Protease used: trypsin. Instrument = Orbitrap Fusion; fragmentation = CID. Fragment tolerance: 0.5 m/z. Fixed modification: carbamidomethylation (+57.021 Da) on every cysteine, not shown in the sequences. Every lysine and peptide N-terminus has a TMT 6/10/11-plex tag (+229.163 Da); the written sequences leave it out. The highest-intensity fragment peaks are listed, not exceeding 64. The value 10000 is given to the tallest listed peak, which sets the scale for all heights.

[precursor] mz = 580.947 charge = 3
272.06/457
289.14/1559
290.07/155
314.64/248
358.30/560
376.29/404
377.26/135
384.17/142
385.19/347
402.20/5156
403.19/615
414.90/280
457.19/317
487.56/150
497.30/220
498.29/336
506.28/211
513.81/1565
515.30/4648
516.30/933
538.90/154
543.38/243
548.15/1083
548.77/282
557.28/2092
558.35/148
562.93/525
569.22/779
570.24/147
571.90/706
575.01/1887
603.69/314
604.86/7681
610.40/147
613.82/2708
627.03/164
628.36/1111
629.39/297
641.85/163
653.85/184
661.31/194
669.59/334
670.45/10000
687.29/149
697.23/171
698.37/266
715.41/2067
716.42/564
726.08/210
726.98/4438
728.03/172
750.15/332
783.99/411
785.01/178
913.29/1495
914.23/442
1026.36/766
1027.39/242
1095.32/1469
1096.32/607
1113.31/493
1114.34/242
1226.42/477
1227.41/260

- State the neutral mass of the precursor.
  1739.819 Da = 3 × (m/z − 1.00728).

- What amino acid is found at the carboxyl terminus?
  R, that is, arginine.

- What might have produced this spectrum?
  1. GLDHSSSWQDHSR [probable, 85%]

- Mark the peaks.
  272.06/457 ?
289.14/1559 ?
290.07/155 ?
314.64/248 ?
358.30/560 ?
376.29/404 ?
377.26/135 ?
384.17/142 ?
385.19/347 ?
402.20/5156 ?
403.19/615 ?
414.90/280 y6(2+)
457.19/317 b7(2+)
487.56/150 ?
497.30/220 ?
498.29/336 ?
506.28/211 ?
513.81/1565 ?
515.30/4648 b3
516.30/933 b3 13C
538.90/154 ?
543.38/243 ?
548.15/1083 ?
548.77/282 ?
557.28/2092 ?
558.35/148 ?
562.93/525 ?
569.22/779 ?
570.24/147 ?
571.90/706 ?
575.01/1887 parent-H2O(3+)
603.69/314 ?
604.86/7681 y10-H2O(2+)
610.40/147 ?
613.82/2708 y10(2+)
627.03/164 ?
628.36/1111 ?
629.39/297 ?
641.85/163 ?
653.85/184 ?
661.31/194 ?
669.59/334 ?
670.45/10000 ?
687.29/149 ?
697.23/171 ?
698.37/266 ?
715.41/2067 ?
716.42/564 ?
726.08/210 ?
726.98/4438 ?
728.03/172 ?
750.15/332 ?
783.99/411 b12(2+)
785.01/178 ?
913.29/1495 b7
914.23/442 b7 13C
1026.36/766 ?
1027.39/242 ?
1095.32/1469 ?
1096.32/607 ?
1113.31/493 ?
1114.34/242 ?
1226.42/477 y10
1227.41/260 ?

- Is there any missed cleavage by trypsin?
  None.

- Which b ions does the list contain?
  b3, b7 and b12.

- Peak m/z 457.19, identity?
  The m/z 457.19 peak is b7(2+), meaning the first 7 residues (GLDHSSS), charge 2+.

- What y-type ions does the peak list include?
  y6 and y10.